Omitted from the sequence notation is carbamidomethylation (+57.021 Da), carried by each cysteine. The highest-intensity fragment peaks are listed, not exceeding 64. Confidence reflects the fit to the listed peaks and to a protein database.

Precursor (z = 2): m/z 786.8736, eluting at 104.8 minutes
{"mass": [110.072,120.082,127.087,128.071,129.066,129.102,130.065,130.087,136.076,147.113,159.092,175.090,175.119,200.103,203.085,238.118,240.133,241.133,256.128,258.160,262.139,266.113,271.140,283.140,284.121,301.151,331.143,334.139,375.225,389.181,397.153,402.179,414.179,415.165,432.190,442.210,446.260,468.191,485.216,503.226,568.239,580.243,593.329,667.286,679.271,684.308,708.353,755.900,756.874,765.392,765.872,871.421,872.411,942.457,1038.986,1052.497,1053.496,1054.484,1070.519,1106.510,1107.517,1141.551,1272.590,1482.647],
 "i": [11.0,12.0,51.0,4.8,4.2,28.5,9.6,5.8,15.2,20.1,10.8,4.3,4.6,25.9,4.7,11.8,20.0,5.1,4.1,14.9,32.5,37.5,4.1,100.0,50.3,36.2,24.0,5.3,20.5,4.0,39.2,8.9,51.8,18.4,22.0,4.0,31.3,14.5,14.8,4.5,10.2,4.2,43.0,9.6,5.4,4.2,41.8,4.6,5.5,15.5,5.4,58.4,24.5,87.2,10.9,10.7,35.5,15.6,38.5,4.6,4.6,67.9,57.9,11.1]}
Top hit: (carb)-EKMAQAYDFALDK, very strong
Formula: C69H105N17O23S; Calculated monoisotopic mass: 1571.7290 Da; Matched intensity: 72%; Backbone bonds with an ion: 11 of 12; From protein: Cleavage stimulation factor subunit 3 (CSTF3, Q12996); Location: 120-132; Protein's organism: Homo sapiens; Precursor neutral mass: 1571.733 Da
Fragment matches:
283.140 b2-18
942.457 y8
1141.551 y10
871.421 y7
1272.590 y11
414.179 b3-18
284.121 b2-17
593.329 y5
708.353 y6
1070.519 y9
301.151 b2
1053.496 y9-17
262.139 y2
446.260 y4
129.102 y1-18
200.103 int. AQ
331.143 int. MAQ
432.190 b3
375.225 y3
147.113 y1
415.165 b3-17
136.076 imm Y
485.216 b4-18
120.082 imm F
1052.497 y9-18
402.179 int. MAQA
130.087 y1-17
334.139 int. DFA
203.085 int. MA
503.226 b4
175.090 int. MA-28
684.308 b6-18
271.140 int. AQA

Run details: The sample was taken from Homo sapiens. The digestion used trypsin. The peptide ions were fragmented by HCD.